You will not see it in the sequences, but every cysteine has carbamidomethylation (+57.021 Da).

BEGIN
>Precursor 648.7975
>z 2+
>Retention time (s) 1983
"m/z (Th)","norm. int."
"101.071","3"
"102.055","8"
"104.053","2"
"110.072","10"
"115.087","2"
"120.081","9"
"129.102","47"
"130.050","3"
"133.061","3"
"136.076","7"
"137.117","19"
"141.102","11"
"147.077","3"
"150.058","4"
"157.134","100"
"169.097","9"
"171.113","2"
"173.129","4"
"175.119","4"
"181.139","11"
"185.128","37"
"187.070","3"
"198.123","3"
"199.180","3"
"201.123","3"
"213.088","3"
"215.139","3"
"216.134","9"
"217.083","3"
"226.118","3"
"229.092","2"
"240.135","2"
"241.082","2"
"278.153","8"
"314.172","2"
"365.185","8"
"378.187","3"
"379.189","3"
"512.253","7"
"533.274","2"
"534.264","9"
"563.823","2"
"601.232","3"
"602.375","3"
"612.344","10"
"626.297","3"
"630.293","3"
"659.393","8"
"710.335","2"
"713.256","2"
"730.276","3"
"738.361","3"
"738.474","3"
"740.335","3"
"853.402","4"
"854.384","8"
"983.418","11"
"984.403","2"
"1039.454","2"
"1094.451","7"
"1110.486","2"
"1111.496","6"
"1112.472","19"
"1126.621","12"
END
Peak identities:
ion	m/z
y1+	150.058
y2+	278.153
y3+	365.185
y4+	512.253
y5+	626.297
y6+	740.335
y7+	854.384
y8+	983.418
y9+	1112.472
b2+	185.128
b3+	314.172
y9-H2O+	1094.451
a2+	157.134
internal-SK-H2O	198.123
internal-SK	216.134
internal-NN	229.092
immonium E	102.055
immonium M	104.053
immonium F	120.081
Best hit: AIEENNNFSKM
Confidence: 70%
Runners-up: ALEENNNFSKM (30%)
Precursor neutral mass: 1295.580 Da

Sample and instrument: The sample derives from Homo sapiens. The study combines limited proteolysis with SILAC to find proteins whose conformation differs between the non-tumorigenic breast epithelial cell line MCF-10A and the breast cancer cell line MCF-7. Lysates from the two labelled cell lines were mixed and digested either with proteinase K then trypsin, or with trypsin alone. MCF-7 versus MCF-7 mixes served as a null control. Recorded for this sample: strain: MCF-7; material: cell lysate; method: SILAC, Q Exactive; silac pair: MCF-7 vs MCF-7 control. Precursor fragmentation: HCD.